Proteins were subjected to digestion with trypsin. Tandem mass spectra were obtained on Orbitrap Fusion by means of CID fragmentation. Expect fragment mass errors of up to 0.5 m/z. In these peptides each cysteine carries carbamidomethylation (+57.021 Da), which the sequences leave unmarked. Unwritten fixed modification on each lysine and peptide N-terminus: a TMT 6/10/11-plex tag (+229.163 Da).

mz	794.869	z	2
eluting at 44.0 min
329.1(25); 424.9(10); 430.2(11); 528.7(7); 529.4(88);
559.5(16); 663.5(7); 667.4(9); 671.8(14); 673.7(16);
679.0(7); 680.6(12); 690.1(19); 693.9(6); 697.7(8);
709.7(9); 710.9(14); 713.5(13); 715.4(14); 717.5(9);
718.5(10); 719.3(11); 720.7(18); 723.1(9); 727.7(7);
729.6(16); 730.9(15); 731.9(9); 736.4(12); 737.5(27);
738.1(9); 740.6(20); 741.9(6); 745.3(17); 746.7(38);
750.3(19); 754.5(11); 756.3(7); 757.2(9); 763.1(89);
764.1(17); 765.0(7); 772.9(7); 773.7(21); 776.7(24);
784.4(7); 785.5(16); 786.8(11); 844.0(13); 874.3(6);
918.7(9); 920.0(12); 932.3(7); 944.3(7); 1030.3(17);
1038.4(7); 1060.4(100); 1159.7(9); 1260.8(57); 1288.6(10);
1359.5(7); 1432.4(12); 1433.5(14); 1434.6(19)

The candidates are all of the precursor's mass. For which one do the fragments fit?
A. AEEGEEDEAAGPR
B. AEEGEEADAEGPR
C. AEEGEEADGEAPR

B
b and y ions matched in the spectrum: 11 for A, 13 for B and 11 for C.

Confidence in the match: firm
Interpreted peaks: [(329.1, "y3"), (529.4, "y5"), (715.4, "y7"), (1030.3, "y10"), (1159.7, "y11"), (1288.6, "y12"), (430.2, "b2"), (559.5, "b3"), (745.3, "b5"), (874.3, "b6"), (1060.4, "b8"), (1260.8, "b10"), (717.5, "a5")]